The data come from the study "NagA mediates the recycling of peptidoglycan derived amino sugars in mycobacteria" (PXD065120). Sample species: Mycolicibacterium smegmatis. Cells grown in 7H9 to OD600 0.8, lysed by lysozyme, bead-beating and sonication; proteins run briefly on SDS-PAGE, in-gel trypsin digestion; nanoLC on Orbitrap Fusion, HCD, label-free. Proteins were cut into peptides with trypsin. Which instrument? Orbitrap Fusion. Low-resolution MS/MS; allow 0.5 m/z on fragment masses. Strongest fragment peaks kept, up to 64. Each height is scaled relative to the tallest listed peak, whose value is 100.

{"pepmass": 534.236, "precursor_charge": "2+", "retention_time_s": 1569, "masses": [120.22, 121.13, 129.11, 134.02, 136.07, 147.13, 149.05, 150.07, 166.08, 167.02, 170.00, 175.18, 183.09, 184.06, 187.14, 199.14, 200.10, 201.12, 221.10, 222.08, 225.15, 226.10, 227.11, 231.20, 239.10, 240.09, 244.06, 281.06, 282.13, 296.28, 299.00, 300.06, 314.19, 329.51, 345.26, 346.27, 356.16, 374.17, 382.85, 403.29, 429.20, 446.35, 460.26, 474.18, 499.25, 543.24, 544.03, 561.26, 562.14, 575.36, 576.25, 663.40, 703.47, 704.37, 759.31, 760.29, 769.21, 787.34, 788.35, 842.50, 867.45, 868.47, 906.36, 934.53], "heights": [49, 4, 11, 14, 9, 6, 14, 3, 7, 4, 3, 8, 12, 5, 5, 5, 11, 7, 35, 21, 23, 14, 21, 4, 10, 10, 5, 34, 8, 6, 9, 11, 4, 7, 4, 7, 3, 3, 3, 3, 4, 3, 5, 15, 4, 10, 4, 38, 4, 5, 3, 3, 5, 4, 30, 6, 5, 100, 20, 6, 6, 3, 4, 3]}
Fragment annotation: y1 +D at 134.02, y2 +F at 281.06, b2 +SR at 244.06, b3 +T at 345.26, b4 +E at 474.18, b5 +S at 561.26, b7 +PE at 787.34, b8 +F at 934.53, b2-NH3 at 227.11, b5-H2O at 543.24, a7 at 759.31, immonium F at 120.22, b5 13C at 562.14, b7 13C at 788.35
Sequence: SRTESPEFD
Probability: 99%
Runners-up: none
PTMs: none
Molecular formula: C44H66N12O19
Monoisotopic mass: 1066.4567 Da
Matched intensity: 49%
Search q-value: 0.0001
Source protein: Uncharacterized protein (MSMEG_4688, A0R1B1)
Species: Mycolicibacterium smegmatis
Precursor neutral mass: 1066.457 Da